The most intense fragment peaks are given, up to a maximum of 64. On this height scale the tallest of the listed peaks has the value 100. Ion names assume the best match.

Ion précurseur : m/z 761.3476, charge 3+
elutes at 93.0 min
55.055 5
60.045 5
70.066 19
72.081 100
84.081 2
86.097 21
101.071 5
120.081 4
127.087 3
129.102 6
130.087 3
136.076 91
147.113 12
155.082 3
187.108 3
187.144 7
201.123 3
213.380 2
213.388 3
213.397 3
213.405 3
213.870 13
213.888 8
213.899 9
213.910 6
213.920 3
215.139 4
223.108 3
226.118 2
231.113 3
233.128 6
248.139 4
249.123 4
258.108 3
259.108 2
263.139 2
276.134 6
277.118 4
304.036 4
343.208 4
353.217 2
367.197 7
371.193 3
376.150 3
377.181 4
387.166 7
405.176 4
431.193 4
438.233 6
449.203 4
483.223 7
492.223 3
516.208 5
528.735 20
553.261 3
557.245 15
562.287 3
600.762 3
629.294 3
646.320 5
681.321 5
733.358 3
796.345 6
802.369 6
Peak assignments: 60.045 (Imm-S) | 70.066 (Imm-P) | 72.081 (Imm-V) | 84.081 (Imm-K-NH3) | 86.097 (Imm-L/I) | 101.071 (a1+) | 120.081 (Imm-F) | 127.087 (int(GP-CO)) | 129.102 (y1-H2O+) | 130.087 (y1-NH3+) | 136.076 (Imm-Y) | 147.113 (y1+) | 155.082 (int(GP)) | 187.108 (int(VS)) | 201.123 (int(LS)) | 248.139 (a2+) | 258.108 (int(QE)) | 259.108 (b2-NH3+) | 263.139 (int(YV)) | 276.134 (b2+) | 367.197 (y3+) | 371.193 (int(QEL)) | 376.150 (int(PYD)) | 387.166 (b3-NH3+) | 405.176 (int(FQE)) | 438.233 (y4+) | 516.208 (b4-NH3+) | 528.735 (y9++) | 553.261 (y5+) | 557.245 (y10++) | 600.762 (y11++) | 629.294 (b5-NH3+) | 646.320 (b5+) | 681.321 (y6+) | 733.358 (b6+) | 796.345 (y7+) | 802.369 (b7-H2O+)
Putative IDs:
1. QFQELSSYVSGPYDQDAGYK - high, 99%
Monoisotopic mass: 2281.0175 Da; Mass error: +1.5 ppm; Intensity explained: 76%; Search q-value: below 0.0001; Source protein: Glucose-6-phosphate 1-dehydrogenase (CNAG_03245, J9VSV4); Location: 91-110; Neutral mass: 2281.021 Da

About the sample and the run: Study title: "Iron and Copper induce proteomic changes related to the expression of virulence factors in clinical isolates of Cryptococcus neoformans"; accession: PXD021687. The sample was prepared from Cryptococcus neoformans VNI. Cells were broken by bead beating in lysis buffer and the cytoplasmic extract was cleaned on a concentrator gel. Proteins were reduced, alkylated and digested in-gel with trypsin. Label-free nanoLC-MS/MS was run on an EASY-nLC1000 with a Q Exactive HF. Sample details: strain: clinical isolate 2807 (VNI); material: cytoplasmic protein extract of yeast cells; medium: minimal medium. Proteins were subjected to digestion with trypsin. MS used: Q Exactive HF.